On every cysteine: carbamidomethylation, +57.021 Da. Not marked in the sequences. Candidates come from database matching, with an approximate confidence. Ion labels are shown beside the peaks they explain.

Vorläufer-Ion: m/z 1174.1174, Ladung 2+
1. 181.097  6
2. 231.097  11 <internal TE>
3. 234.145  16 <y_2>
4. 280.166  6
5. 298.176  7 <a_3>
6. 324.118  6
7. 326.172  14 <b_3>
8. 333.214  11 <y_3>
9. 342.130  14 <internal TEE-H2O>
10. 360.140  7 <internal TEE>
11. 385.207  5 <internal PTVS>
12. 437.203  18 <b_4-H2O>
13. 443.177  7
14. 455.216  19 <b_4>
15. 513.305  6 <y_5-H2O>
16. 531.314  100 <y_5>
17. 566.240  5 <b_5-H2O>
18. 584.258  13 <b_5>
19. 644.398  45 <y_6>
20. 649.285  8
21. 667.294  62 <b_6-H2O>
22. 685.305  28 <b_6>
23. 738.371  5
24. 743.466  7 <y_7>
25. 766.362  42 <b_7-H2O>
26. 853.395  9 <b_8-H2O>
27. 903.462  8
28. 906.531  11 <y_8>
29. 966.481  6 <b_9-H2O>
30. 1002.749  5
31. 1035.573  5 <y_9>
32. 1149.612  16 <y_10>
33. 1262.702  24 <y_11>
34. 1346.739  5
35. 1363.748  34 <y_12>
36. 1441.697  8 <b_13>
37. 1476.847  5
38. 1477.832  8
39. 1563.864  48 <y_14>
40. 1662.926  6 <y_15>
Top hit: (-17.03)-QLTEETVSLTLNEYVLPTVSK
ID confidence: 99%
Mods: cyclisation to pyroglutamate on the N-terminus
Elemental formula: C105H171N23O37
Monoisotopic mass: 2346.2206 Da
Error: -0.2 ppm
Intensity explained: 90%
Bonds covered: 15 of 20
Species: Saccharomyces cerevisiae
Observed mass: 2346.220 Da
Order taken from the database: Q1-T3, S8-L9, P17-T18, S20-K21

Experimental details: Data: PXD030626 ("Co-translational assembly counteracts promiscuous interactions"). Taxonomy: Saccharomyces cerevisiae. Peptides were produced with trypsin as the protease. The instrument was Orbitrap Fusion Lumos. Fragments with a clear isotope pattern were recalculated as singly charged ions.